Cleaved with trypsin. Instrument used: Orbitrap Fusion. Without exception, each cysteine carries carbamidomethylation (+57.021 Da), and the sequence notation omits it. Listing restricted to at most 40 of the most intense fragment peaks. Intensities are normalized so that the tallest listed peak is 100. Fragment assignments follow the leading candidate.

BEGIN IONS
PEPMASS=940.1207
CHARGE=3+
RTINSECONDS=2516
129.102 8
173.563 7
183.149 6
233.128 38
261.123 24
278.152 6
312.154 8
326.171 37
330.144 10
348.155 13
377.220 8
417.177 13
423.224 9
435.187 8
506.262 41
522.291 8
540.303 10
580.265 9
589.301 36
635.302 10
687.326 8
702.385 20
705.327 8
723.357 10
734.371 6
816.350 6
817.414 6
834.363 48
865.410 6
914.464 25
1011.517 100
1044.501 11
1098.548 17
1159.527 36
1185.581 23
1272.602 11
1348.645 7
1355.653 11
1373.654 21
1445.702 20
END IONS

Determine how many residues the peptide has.
25 amino acid residues.

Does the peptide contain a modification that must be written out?
No, none.

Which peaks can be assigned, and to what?
278.15: y2, 377.22: y3, 589.30: y5, 702.39: y6, 817.41: y7, 914.46: y8, 1011.52: y9, 506.26: y9(2+), 1098.55: y10, 1185.58: y11, 1348.65: y12, 1445.70: y13, 723.36: y13(2+), 705.33: b6, 834.36: b7, 1044.50: b9, 1159.53: b10, 580.27: b10(2+), 1272.60: b11, 1373.65: b12, 687.33: b12(2+), 129.10: y1-H2O, 261.12: y2-NH3, 816.35: b7-H2O, 1355.65: b12-H2O, 312.15: internal PDV, 326.17: internal PLD, 330.14: internal PYS-H2O, 348.16: internal PYS, 423.22: internal PPDL, 435.19: internal PYSS, 540.30: internal PLDLT, 635.30: internal PPDLPD

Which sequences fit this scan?
* KENGEFEPLDLTPYSSPPDLPDVMK - 99%

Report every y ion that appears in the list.
y2, y3, y5, y6, y7, y8, y9, y10, y11, y12 and y13.